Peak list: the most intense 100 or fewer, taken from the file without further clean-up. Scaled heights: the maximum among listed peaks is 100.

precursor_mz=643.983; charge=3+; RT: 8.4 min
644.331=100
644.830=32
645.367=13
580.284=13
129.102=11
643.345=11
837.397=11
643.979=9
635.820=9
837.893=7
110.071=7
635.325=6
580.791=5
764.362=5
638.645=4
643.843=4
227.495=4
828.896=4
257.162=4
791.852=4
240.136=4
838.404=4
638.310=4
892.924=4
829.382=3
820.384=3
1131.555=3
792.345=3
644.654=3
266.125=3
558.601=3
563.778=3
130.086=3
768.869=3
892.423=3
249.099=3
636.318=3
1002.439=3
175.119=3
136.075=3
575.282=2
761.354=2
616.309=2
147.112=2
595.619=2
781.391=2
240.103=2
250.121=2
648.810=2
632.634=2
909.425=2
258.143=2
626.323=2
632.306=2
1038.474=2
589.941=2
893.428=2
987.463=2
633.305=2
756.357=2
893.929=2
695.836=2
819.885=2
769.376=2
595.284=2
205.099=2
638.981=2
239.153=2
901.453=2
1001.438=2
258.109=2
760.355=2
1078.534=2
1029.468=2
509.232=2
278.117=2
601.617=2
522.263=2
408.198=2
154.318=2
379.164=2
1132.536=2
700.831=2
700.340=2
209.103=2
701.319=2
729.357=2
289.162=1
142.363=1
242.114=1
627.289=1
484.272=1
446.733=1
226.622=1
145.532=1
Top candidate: KQHQELQEQEVQQQK with a sodium ion in place of a proton (+21.982 Da); the site is not settled (confidence 90%)
Source protein: IVL protein (IVL, A6QNU2)
Location: 300-314
Protein's organism: Bos taurus
Fragment ions:
  110.071 imm(H)
  129.102 y1-H2O
  130.086 y1-NH3
  147.112 y1
  239.153 b2-H2O
  240.136 b2-NH3
  257.162 b2
  258.143 y2-NH3
  446.733 b7²⁺
  558.601 y13³⁺
  575.282 b9²⁺
  638.310 p-NH3³⁺
  638.645 p-NH3³⁺ isotope
  638.981 p-NH3³⁺ 2nd isotope
  695.836 y11-H2O²⁺
  700.340 b11²⁺
  760.355 y12-NH3²⁺
  764.362 b12²⁺
  768.869 y12²⁺
  769.376 y12²⁺ isotope
  781.391 y6
  819.885 b13-NH3²⁺
  820.384 b13-NH3²⁺ isotope
  828.896 y13-NH3²⁺
  837.397 y13²⁺
  837.893 y13²⁺ isotope
  892.423 b14²⁺
  892.924 y14-NH3²⁺
  893.428 y14-NH3²⁺ isotope
  893.929 y14-NH3²⁺ 2nd isotope
  909.425 y7
  1038.474 y8
  1131.555 b9-H2O
  1132.536 b9-NH3

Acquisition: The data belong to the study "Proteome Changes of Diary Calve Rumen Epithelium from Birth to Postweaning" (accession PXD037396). The origin of the sample is Bos taurus. Conditions of this sample: strain: Holstein; material: rumen epithelium. The proteins underwent trypsin digestion. Fragmentation was carried out by HCD, with Q Exactive HF as the instrument.